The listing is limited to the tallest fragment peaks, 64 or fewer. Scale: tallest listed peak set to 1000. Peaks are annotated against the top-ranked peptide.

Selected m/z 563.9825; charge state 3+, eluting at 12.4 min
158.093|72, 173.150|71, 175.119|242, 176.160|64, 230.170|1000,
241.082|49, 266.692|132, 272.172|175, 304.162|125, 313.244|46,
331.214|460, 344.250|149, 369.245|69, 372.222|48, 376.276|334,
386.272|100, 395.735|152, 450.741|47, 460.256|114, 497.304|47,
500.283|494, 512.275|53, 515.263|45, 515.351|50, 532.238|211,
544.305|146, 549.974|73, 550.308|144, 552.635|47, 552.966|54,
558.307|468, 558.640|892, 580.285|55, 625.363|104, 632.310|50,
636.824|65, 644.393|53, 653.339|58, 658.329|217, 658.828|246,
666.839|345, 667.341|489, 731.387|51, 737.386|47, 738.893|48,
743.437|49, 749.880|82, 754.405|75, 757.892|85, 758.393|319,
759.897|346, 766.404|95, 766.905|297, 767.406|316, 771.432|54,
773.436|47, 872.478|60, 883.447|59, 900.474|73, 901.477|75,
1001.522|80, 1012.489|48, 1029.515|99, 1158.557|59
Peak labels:
- 376.28: y1 +K(tmt)
- 266.69: y2(2+) +R
- 331.21: y3(2+) +E
- 395.74: y4(2+) +E
- 460.26: y5(2+) +E
- 386.27: b1 +(tmt)-R
- 771.43: b4 +QQE
- 900.47: b5 +E
- 450.74: b5(2+)
- 1029.52: b6 +E
- 515.26: b6(2+)
- 1158.56: b7 +E
- 515.35: y2-17
- 644.39: y3-17
- 773.44: y4-17
- 497.30: b2-17
- 625.36: b3-17
- 754.41: b4-17
- 883.45: b5-17
- 1012.49: b6-17
- 743.44: a4
- 872.48: a5
- 1001.52: a6
- 558.31: precursor-17(3+)
- 230.17: whole tag
- 558.64: precursor-17(3+) iso1
- 901.48: b5 iso1
Top hit: (tmt)-RQQEEEERK(tmt) - firm
Mods: a TMT 6/10/11-plex tag on the N-terminus and a TMT 6/10/11-plex tag on K9
Formula: C64[13C]8H122N20[15N]2O24
Precursor error: +2.7 ppm
From protein: Spectrin beta chain, non-erythrocytic 1 (Sptbn1, Q62261)
Protein positions: 2089-2097
Residues whose order the peaks leave open: Q2-E4

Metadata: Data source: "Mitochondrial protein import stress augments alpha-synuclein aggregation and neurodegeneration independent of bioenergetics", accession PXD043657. The biological material was derived from Mus musculus. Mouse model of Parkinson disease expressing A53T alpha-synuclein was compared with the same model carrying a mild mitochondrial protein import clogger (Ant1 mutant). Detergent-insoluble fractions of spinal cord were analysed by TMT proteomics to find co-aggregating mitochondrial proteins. The sample: material: spinal cord, Triton X-100 insoluble fraction; extract: 0.5% Triton X-100 insoluble fraction. Proteolytic enzyme: trypsin. Acquired on Orbitrap Fusion Lumos.